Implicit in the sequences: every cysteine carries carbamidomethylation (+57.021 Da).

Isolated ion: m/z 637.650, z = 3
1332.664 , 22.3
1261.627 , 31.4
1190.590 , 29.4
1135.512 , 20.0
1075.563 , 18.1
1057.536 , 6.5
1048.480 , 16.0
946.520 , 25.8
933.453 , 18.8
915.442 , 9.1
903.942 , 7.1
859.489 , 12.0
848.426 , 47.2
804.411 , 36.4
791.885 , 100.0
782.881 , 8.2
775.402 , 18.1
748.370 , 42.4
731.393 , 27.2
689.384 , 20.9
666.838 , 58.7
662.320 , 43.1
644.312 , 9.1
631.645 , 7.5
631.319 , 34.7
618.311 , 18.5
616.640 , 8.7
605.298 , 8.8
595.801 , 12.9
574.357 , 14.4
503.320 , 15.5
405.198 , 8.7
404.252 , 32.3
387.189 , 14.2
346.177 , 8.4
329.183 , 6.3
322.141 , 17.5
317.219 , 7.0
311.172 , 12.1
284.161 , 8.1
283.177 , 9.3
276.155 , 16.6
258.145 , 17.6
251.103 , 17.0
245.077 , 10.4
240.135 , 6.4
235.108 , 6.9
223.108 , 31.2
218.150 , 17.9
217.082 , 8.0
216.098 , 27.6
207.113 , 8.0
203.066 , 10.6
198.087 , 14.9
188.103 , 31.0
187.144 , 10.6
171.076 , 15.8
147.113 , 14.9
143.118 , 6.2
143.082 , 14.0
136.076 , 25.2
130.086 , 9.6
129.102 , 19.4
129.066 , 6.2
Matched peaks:
y1 +K	147.113
y2 +E	276.155
y3 +E	405.198
y5 +NV	618.311
y6 +L	731.393
y7 +K	859.489
y8 +S	946.520
y9 +E	1075.563
y10 +D	1190.590
y10²⁺	595.801
y11 +A	1261.627
y11²⁺	631.319
y12 +A	1332.664
y12²⁺	666.838
y13²⁺ +Y	748.370
y14²⁺ +S	791.885
y15²⁺ +L	848.426
b2 +NT	216.098
b3 +L	329.183
y1-H2O	129.102
y1-NH3	130.086
y2-H2O	258.145
y3-H2O	387.189
y14-H2O²⁺	782.881
b2-H2O	198.087
b3-H2O	311.172
a2	188.103
precursor-H2O³⁺	631.645
AA internal	143.082
YA-CO internal	207.113
ES internal	217.082
SY-CO internal	223.108
YA internal	235.108
DE internal	245.077
SY internal	251.103
SYA internal	322.141
imm(Y)	136.076
Peptide matches:
1) NTLSYAADESKLNVEEK: 99%
Mods: none | Share of listed intensity explained: 68% | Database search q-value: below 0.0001
Apparently also in the isolation window: M(ox)KSELGLSDEDDAVSVAK/3 at m/z 637.31, with y2 218.150, y3 317.219, y4 404.252, y5 503.320, y6 574.357, b5 605.298, b6 662.320, y7 689.384, b7 775.402, y8 804.411, y9 933.453, y10 1048.480, y11 1135.512

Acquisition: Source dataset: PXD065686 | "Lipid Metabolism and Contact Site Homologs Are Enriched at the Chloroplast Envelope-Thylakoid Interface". Source organism: Lathyrus oleraceus. Sample conditions: material: chloroplast membrane fraction; extract: sucrose gradient membrane fraction, in-gel tryptic digest. Protease used: trypsin. The mass spectrometer was Orbitrap Eclipse.